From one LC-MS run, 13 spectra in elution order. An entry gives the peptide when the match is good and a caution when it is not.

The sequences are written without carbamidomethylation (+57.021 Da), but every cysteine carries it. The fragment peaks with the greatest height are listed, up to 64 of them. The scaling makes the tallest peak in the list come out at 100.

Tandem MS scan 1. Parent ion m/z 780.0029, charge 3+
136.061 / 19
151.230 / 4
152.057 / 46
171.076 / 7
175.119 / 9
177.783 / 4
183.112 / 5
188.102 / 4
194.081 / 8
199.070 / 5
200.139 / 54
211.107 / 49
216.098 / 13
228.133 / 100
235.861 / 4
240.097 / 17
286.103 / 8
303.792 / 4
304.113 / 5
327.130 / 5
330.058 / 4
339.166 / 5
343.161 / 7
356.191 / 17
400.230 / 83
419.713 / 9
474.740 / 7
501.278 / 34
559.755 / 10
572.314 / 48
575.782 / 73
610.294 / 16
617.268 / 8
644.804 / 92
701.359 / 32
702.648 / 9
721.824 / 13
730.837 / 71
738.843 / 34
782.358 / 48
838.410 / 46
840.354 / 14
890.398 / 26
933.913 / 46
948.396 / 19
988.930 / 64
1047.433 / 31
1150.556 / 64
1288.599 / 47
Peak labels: 175.119 is y1, 400.230 is y4, 501.278 is y5, 572.314 is y6, 701.359 is y7, 838.410 is y8, 419.713 is y8^2, 1150.556 is y11, 575.782 is y11^2, 840.354 is y16^2, 948.396 is y18^2, 228.133 is b2, 356.191 is b3, 474.740 is y9-H2O^2, 610.294 is y12-H3PO4^2, 1047.433 is y20-NH3^2, 211.107 is b2-NH3, 339.166 is b3-NH3, 200.139 is a2, 188.102 is internal QS-CO, 216.098 is internal QS, 286.103 is internal SSE-H2O, 304.113 is internal SSE
Sequences that fit:
* VQQSSESSTSS[Phospho]PSQHEATPGAR 0.95
Bond coverage: 11 of 21; Observed mass: 2336.987 Da; Order not fixed by the main ion series: V1-Q2, S5-E6, S7-S11, P12-Q14, P19-A21

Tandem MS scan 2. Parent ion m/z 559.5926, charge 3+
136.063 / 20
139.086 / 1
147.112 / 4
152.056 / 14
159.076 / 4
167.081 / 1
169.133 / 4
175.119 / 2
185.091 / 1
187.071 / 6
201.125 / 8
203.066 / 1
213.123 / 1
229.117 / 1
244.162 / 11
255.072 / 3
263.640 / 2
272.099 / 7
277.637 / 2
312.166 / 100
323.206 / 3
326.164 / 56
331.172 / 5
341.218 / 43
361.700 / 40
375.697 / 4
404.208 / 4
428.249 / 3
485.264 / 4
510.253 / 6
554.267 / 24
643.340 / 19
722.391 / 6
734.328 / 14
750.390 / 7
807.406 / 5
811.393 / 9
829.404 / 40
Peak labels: 147.112 is y1, 244.162 is y2, 341.218 is y3, 428.249 is y4, 643.340 is y7, 829.404 is y9, 331.172 is b3, 323.206 is y3-H2O, 811.393 is y9-H2O, 554.267 is b6-H3PO4, 277.637 is b6-H3PO4^2, 326.164 is b7-H3PO4^2, 750.390 is b8-H3PO4, 375.697 is b8-H3PO4^2, 807.406 is b9-H3PO4, 404.208 is b9-H3PO4^2, 159.076 is internal GT, 167.081 is internal SP-H2O, 185.091 is internal SP, 187.071 is internal GE
Sequences that fit:
* SRSPGS[Phospho]PVGEGTGSPPK 0.95
Bond coverage: 7 of 16; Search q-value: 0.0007; Observed mass: 1675.756 Da; Order not fixed by the main ion series: S1-S3, P4-V8, G9-E10, G11-G13

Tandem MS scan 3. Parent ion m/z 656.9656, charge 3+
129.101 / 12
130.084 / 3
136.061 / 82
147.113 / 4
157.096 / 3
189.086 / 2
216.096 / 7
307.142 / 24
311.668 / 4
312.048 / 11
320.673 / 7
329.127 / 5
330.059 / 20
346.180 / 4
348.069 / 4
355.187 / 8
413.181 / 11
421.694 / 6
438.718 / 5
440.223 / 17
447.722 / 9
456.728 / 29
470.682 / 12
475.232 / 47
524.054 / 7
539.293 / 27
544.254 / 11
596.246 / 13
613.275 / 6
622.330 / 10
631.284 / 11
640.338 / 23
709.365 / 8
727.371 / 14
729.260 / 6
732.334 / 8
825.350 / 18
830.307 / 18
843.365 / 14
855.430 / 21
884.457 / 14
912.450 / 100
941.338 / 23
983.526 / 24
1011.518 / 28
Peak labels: 147.113 is y1, 307.142 is y2, 475.232 is y4, 729.260 is y6, 830.307 is y7, 440.223 is b4, 539.293 is b5, 640.338 is b6, 320.673 is b6^2, 727.371 is b7, 855.430 is b8, 912.450 is b9, 456.728 is b9^2, 1011.518 is b10, 129.101 is y1-H2O, 130.084 is y1-NH3, 544.254 is y5-H3PO4, 631.284 is y6-H3PO4, 732.334 is y7-H3PO4, 941.338 is y8-NH3, 470.682 is y8-H2O^2, 622.330 is b6-H2O, 311.668 is b6-H2O^2, 709.365 is b7-H2O, 355.187 is b7-H2O^2, 447.722 is b9-H2O^2, 884.457 is a9, 983.526 is a10, 157.096 is internal GV, 189.086 is internal TS, 216.096 is internal SQ, 329.127 is internal PAC
Sequences that fit:
* RGPEVTSQGVQTSS[Phospho]PACK 0.95
* RGPEVTSQGVQTS[Phospho]SPACK 0.05
The peaks do not settle the modification site.
Bond coverage: 12 of 17; Observed mass: 1967.875 Da; Order not fixed by the main ion series: R1-E4, S13-S14, P15-A16

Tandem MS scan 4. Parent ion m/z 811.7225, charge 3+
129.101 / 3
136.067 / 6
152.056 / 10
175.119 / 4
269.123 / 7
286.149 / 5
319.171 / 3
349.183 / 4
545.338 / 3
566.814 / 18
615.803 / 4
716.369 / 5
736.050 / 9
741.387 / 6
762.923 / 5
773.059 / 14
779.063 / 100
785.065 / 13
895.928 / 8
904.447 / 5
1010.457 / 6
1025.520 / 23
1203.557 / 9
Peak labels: 175.119 is y1, 319.171 is y3, 545.338 is y5, 615.803 is y10^2, 286.149 is b2, 741.387 is b7, 904.447 is b8, 1203.557 is b11, 566.814 is y10-H3PO4^2, 716.369 is y13-H3PO4^2, 1025.520 is y19-H3PO4^2, 269.123 is b2-NH3, 895.928 is b16-H3PO4^2, 779.063 is prec-H3PO4^3
Sequences that fit:
* ERPSSAIYPSDS[Phospho]FRQSLLGSR 0.45
* ERPSSAIYPSDSFRQS[Phospho]LLGSR 0.45
The peaks do not settle the modification site.
Observed mass: 2432.146 Da

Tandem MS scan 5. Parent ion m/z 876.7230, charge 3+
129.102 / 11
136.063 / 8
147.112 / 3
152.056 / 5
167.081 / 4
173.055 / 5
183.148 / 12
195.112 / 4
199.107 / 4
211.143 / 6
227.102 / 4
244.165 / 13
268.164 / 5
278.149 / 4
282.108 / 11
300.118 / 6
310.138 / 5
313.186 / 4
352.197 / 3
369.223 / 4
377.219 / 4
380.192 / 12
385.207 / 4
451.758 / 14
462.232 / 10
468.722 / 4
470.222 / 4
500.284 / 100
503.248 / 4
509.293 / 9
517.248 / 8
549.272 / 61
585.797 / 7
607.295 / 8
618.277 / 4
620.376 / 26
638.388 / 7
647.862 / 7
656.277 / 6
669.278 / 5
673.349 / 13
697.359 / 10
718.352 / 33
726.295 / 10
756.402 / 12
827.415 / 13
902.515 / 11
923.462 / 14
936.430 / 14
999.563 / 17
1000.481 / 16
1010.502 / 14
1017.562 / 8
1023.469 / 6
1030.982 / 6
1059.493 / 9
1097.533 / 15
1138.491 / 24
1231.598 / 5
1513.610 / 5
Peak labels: 147.112 is y1, 244.165 is y2, 718.352 is y6, 1000.481 is y9, 1097.533 is y10, 549.272 is y10^2, 300.118 is b3, 470.222 is b5, 129.102 is y1-H2O, 313.186 is y3-H3PO4, 620.376 is y6-H3PO4, 902.515 is y9-H3PO4, 451.758 is y9-H3PO4^2, 999.563 is y10-H3PO4, 500.284 is y10-H3PO4^2, 647.862 is y13-H3PO4^2, 1030.982 is y19-H3PO4^2, 1059.493 is y20-H3PO4^2, 282.108 is b3-H2O, 1138.491 is b11-H3PO4, 618.277 is b12-H3PO4^2, 1513.610 is b14-H2O, 183.148 is internal PL-CO, 195.112 is internal PP, 199.107 is internal PT, 211.143 is internal PL, 268.164 is internal PLG, 380.192 is internal PPGQ
Sequences that fit:
* DSPLGPCRGES[Phospho]PPTPPGQPPIS[Phospho]PK 0.90
Bond coverage: 7 of 23; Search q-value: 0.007; Observed mass: 2627.147 Da; Order not fixed by the main ion series: D1-P3, L4-G5, P6-T14, P16-Q18, P19-S22

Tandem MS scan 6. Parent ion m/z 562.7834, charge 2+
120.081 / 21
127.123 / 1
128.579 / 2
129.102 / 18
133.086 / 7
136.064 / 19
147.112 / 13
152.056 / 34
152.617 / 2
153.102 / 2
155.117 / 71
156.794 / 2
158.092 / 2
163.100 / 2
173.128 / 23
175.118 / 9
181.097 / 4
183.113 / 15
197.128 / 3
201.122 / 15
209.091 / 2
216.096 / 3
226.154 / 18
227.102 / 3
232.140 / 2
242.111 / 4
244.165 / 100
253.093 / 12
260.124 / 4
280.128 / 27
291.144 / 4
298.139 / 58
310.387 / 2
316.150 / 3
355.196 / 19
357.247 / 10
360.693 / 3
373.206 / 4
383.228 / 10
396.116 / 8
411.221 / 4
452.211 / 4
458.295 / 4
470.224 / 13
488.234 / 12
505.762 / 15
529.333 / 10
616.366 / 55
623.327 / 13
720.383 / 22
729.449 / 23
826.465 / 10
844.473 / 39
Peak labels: 147.112 is y1, 244.165 is y2, 357.247 is y3, 458.295 is y4, 529.333 is y5, 616.366 is y6, 729.449 is y7, 844.473 is y8, 396.116 is b3, 129.102 is y1-H2O, 226.154 is y2-H2O, 826.465 is y8-H2O, 183.113 is b2-H3PO4, 298.139 is b3-H3PO4, 411.221 is b4-H3PO4, 253.093 is a2, 173.128 is internal IS-CO, 201.122 is internal IS, 242.111 is internal SAT-H2O, 260.124 is internal SAT, 316.150 is internal DIS, 373.206 is internal ISAT, 383.228 is internal ATIP
Sequences that fit:
* S[Phospho]IDISATIPK 0.99
Bond coverage: 8 of 9; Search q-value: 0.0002; Observed mass: 1123.552 Da; Order not fixed by the main ion series: S1-I2

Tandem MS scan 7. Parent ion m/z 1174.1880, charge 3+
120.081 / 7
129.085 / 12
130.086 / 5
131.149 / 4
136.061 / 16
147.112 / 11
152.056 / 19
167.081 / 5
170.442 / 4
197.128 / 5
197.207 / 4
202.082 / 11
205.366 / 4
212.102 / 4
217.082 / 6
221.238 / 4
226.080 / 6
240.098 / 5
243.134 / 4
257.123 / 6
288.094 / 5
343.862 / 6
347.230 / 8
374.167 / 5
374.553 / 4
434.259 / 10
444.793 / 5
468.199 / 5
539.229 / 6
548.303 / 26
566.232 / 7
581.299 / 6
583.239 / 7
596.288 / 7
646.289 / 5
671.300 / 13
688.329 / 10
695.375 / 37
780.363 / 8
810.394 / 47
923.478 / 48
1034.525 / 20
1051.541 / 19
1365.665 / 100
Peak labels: 147.112 is y1, 347.230 is y3, 434.259 is y4, 548.303 is y5, 695.375 is y6, 810.394 is y7, 923.478 is y8, 1051.541 is y9, 1365.665 is y12, 202.082 is b2, 688.329 is b7, 130.086 is y1-NH3, 1034.525 is y9-NH3, 581.299 is y10-H2O^2, 671.300 is b7-NH3, 217.082 is internal SE, 243.134 is internal EI, 257.123 is internal QQ, 374.167 is internal STGQ, 120.081 is Imm-F
Sequences that fit:
* SNSTGQINFS[Phospho]PGDNQAQSEIGEQQLDFNSTVK 0.75
* SNSTGQINFSPGDNQAQS[Phospho]EIGEQQLDFNSTVK 0.15
The peaks do not settle the modification site.
Observed mass: 3519.542 Da

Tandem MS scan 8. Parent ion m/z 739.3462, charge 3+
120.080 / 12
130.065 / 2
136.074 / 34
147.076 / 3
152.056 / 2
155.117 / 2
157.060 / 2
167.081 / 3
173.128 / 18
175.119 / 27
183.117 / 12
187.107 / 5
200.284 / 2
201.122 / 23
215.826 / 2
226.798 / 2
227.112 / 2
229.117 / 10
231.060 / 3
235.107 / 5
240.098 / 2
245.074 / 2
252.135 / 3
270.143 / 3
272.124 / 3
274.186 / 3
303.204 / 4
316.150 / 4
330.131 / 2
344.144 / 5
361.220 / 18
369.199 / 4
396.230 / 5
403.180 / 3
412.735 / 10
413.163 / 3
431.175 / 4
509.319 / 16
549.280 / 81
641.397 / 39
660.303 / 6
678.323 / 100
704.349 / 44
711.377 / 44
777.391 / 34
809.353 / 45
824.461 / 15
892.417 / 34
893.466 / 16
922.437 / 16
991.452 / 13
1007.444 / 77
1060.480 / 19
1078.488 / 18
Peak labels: 175.119 is y1, 274.186 is y2, 361.220 is y3, 549.280 is y5, 678.323 is y6, 777.391 is y7, 892.417 is y8, 1007.444 is y9, 809.353 is b7, 922.437 is b8, 120.080 is b2-NH3^2, 509.319 is b5-H3PO4, 711.377 is b7-H3PO4, 824.461 is b8-H3PO4, 412.735 is b8-H3PO4^2, 991.452 is b9-H2O, 1078.488 is b10-H2O, 173.128 is internal LS-CO, 187.107 is internal SV, 201.122 is internal LS, 229.117 is internal DL, 231.060 is internal DD, 316.150 is internal LSD, 330.131 is internal DDV, 344.144 is internal LDD, 403.180 is internal SDLS, 431.175 is internal SLDD
Sequences that fit:
* VRAS[Phospho]LSDLSSLDDVEGMSVR 0.95
Bond coverage: 10 of 19; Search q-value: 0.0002; Observed mass: 2215.017 Da; Order not fixed by the main ion series: V1-D7, S9-L11, G16-M17

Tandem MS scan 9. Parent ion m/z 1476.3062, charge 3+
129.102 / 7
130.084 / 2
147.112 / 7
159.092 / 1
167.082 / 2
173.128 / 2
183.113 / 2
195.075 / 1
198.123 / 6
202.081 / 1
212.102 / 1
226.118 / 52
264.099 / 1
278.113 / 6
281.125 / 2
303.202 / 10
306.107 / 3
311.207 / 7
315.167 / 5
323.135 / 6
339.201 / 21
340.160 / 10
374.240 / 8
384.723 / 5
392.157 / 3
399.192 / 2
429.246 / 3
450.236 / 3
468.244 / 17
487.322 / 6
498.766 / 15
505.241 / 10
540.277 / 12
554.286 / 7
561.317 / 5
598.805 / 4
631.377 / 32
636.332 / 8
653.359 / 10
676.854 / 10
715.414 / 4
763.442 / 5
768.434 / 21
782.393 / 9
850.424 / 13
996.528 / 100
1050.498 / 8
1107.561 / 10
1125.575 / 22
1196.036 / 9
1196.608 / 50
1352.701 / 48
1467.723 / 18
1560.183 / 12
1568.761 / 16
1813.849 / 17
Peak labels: 147.112 is y1, 303.202 is y3, 374.240 is y4, 487.322 is y5, 631.377 is y7, 768.434 is y8, 384.723 is y8^2, 450.236 is y9^2, 996.528 is y10, 498.766 is y10^2, 1125.575 is y11, 1196.608 is y12, 598.805 is y12^2, 1352.701 is y14, 676.854 is y14^2, 1467.723 is y15, 1568.761 is y16, 1813.849 is y18, 315.167 is b3, 540.277 is b5, 653.359 is b6, 782.393 is b7, 129.102 is y1-H2O, 130.084 is y1-NH3, 1107.561 is y11-H2O, 554.286 is y11-H2O^2, 1560.183 is y30-H3PO4^2, 183.113 is b2-H2O, 636.332 is b6-NH3, 173.128 is a2, 198.123 is internal PQ-CO, 202.081 is internal SN, 212.102 is internal NP, 226.118 is internal PQ, 339.201 is internal PQI, 340.160 is internal NPQ, 468.244 is internal PQIE, 159.092 is Imm-W
Sequences that fit:
* LSNPQIEWQNSTIDS[Phospho]EDGEQFDNMTDGVAEPMHGSLAGVK 0.40
* LSNPQIEWQNS[Phospho]TIDSEDGEQFDNMTDGVAEPMHGSLAGVK 0.35
* LSNPQIEWQNST[Phospho]IDSEDGEQFDNMTDGVAEPMHGSLAGVK 0.25
The peaks do not settle the modification site.
Observed mass: 4425.897 Da

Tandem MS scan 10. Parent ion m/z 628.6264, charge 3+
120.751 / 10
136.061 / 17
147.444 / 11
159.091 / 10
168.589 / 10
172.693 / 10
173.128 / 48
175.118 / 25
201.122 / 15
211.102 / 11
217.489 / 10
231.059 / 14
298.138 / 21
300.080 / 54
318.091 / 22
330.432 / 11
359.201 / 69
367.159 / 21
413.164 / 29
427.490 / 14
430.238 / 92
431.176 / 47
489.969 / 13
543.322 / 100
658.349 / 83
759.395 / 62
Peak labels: 175.118 is y1, 359.201 is y3, 430.238 is y4, 543.322 is y5, 658.349 is y6, 759.395 is y7, 231.059 is b2, 318.091 is b3, 431.176 is b4, 300.080 is b3-H2O, 413.164 is b4-H2O, 173.128 is internal SI-CO, 201.122 is internal SI
Sequences that fit:
* DDSIISS[Phospho]LDVTDIAPSR 0.70
* DDSIIS[Phospho]SLDVTDIAPSR 0.30
The peaks do not settle the modification site.
Observed mass: 1882.857 Da

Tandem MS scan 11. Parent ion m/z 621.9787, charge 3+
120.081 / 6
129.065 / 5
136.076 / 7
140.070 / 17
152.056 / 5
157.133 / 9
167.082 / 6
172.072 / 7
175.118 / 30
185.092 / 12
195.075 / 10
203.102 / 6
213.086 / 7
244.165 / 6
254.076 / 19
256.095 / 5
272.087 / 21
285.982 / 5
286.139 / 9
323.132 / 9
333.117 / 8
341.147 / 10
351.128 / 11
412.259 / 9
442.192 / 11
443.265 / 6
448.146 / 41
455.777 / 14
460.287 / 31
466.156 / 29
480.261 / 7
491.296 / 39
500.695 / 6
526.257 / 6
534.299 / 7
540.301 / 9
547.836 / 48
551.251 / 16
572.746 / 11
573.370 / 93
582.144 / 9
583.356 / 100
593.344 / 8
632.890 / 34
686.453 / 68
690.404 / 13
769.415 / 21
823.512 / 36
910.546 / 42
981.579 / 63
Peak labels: 175.118 is y1, 460.287 is y4, 573.370 is y5, 686.453 is y6, 823.512 is y7, 412.259 is y7^2, 910.546 is y8, 455.777 is y8^2, 981.579 is y9, 491.296 is y9^2, 547.836 is y10^2, 583.356 is y11^2, 632.890 is y12^2, 690.404 is y13^2, 443.265 is y4-NH3, 213.086 is b2-H2O, 582.144 is b5-H2O, 203.102 is a2, 286.139 is internal DVA
Sequences that fit:
* ETS[Phospho]SDVALASHILTALR 0.45
* ET[Phospho]SSDVALASHILTALR 0.35
* ETSS[Phospho]DVALASHILTALR 0.20
The peaks do not settle the modification site.
Observed mass: 1862.914 Da

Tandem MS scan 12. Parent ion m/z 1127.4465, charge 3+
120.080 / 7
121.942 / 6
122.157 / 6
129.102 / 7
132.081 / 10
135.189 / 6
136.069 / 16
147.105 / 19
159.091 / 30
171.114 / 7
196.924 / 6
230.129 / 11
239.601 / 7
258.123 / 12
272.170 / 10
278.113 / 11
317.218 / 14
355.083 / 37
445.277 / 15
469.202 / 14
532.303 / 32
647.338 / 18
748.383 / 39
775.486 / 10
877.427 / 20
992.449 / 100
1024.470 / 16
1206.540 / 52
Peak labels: 317.218 is y3, 445.277 is y5, 532.303 is y6, 647.338 is y7, 748.383 is y8, 877.427 is y9, 992.449 is y10, 1206.540 is y12, 258.123 is b2, 129.102 is y1-H2O, 230.129 is a2, 171.114 is internal GL, 278.113 is internal YN, 120.080 is Imm-F, 159.091 is Imm-W
Sequences that fit:
* WAYNNS[Phospho]DGGTAWIS[Phospho]QESFDVDETDSGAGLK 0.20
* WAYNNS[Phospho]DGGTAWISQES[Phospho]FDVDETDSGAGLK 0.10
* WAYNNSDGGTAWIS[Phospho]QES[Phospho]FDVDETDSGAGLK 0.10
* WAY[Phospho]NNSDGGTAWIS[Phospho]QESFDVDETDSGAGLK 0.10
The peaks do not settle the modification site.
Observed mass: 3379.318 Da

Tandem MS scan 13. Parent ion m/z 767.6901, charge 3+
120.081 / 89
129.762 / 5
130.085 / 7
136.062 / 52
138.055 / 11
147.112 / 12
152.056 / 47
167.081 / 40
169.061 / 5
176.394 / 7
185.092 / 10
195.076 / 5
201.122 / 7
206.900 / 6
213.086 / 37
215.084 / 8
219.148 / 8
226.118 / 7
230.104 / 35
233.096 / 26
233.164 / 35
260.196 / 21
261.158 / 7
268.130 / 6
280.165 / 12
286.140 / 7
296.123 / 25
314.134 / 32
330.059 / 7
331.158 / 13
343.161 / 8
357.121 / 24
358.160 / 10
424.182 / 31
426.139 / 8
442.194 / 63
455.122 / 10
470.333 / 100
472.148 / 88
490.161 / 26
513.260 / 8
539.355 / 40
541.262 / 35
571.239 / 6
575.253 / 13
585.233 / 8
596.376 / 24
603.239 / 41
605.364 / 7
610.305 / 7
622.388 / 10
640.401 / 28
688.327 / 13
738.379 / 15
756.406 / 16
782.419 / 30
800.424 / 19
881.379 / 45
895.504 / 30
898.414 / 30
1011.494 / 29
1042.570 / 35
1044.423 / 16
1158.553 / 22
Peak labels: 147.112 is y1, 260.196 is y2, 470.333 is y4, 738.379 is y6, 898.414 is y7, 1011.494 is y8, 1158.553 is y9, 490.161 is b4, 603.239 is b5, 1044.423 is b9, 130.085 is y1-NH3, 539.355 is y5-H3PO4, 640.401 is y6-H3PO4, 800.424 is y7-H3PO4, 881.379 is y7-NH3, 357.121 is b3-H2O, 472.148 is b4-H2O, 585.233 is b5-H2O, 233.096 is a2, 185.092 is internal PD-CO, 213.086 is internal PD, 233.164 is internal FI-CO, 261.158 is internal FI, 296.123 is internal PDT-H2O, 314.134 is internal PDT, 343.161 is internal NDL, 442.194 is internal PDTQ, 541.262 is internal PDTQV, 688.327 is internal PDTQVF, 120.081 is Imm-F
Sequences that fit:
* EMNDLPDTQVFICTS[Phospho]PLLK 0.98
Bond coverage: 10 of 18; Observed mass: 2300.048 Da; Order not fixed by the main ion series: E1-D4, P6-Q9, T14-S15, P16-L17

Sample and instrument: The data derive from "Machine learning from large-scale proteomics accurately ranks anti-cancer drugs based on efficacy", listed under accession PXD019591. The sample material stems from Homo sapiens. Peptides were generated by digestion with trypsin. The mass spectrometer used for acquisition was Q Exactive Plus.